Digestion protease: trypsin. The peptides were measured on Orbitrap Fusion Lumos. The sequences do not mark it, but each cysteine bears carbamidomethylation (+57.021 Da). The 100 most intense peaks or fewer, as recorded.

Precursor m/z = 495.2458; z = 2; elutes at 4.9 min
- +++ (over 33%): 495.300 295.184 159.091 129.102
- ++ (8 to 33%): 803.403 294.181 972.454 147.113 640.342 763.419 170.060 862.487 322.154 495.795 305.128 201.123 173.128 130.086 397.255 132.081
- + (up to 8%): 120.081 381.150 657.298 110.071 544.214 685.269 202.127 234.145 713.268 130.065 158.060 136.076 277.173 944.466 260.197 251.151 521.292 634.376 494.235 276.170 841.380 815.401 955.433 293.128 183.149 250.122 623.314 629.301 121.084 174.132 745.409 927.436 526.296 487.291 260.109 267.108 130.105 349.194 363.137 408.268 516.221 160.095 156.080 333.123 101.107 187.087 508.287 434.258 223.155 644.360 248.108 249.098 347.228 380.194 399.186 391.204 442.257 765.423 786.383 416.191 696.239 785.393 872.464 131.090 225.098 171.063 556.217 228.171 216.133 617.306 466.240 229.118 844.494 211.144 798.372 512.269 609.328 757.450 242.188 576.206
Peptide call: WYNEHLK [99%]
PTMs: none
Molecular formula: C47H64N12O12
Precursor mass error: +0.4 ppm
Share of listed intensity explained: 34%
Cleavages seen: 6 of 6
Neutral mass: 988.477 Da
Ions assigned: 101.107 [K immonium], 110.071 [H immonium], 129.102 [y1-H2O], 130.086 [y1-NH3], 130.105 [y1-H2O iso1], 131.090 [y1-NH3 iso1], 136.076 [Y immonium], 147.113 [y1], 159.091 [W immonium], 160.095 [W immonium iso1], 242.188 [y2-H2O], 260.197 [y2], 322.154 [a2], 380.194 [internal EHL], 381.150 [internal NEH], 397.255 [y3], 494.235 [internal NEHL], 508.287 [y4-H2O], 526.296 [y4], 544.214 [internal YNEH], 576.206 [b4-NH3], 623.314 [y5-NH3], 640.342 [y5], 713.268 [b5-NH3], 785.393 [y6-H2O], 786.383 [y6-NH3], 803.403 [y6]